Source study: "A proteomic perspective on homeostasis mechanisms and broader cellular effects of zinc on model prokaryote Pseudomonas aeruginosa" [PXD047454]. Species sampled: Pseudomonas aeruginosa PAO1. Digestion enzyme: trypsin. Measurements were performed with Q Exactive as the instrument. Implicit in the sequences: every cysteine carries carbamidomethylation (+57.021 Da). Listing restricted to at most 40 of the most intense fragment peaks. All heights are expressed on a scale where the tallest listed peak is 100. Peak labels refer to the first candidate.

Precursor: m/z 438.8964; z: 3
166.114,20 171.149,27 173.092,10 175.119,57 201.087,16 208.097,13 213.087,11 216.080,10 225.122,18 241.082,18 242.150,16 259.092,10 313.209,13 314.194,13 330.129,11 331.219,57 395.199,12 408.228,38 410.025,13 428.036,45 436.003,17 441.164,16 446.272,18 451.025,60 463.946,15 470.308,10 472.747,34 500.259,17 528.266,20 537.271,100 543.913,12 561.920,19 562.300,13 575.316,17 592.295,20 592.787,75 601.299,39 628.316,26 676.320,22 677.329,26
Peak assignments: y1 at 175.119 | y2 at 331.219 | y2^2 at 166.114 | y7^2 at 408.228 | y8^2 at 472.747 | y9^2 at 537.271 | y10^2 at 601.299 | b2 at 242.150 | y2-H2O at 313.209 | y2-NH3 at 314.194 | y4-NH3 at 500.259 | y5-NH3 at 628.316 | y9-H2O^2 at 528.266 | y10-H2O^2 at 592.295 | y10-NH3^2 at 592.787 | b2-NH3 at 225.122 | EA-CO internal at 173.092 | EA internal at 201.087 | EE-H2O internal at 241.082 | EE internal at 259.092 | EEA internal at 330.129
Peptide: LQEEAVQADRR
P(correct): 99%
Modified residues: none | Chemical formula: C53H91N19O20 | Precursor mass error: -1.1 ppm | Cleavages seen: 6 of 10 | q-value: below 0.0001 | Protein match: Probable chromosome-partitioning protein ParB (spoOJ, Q9HT12) | Taxon: Pseudomonas aeruginosa | Neutral mass: 1313.667 Da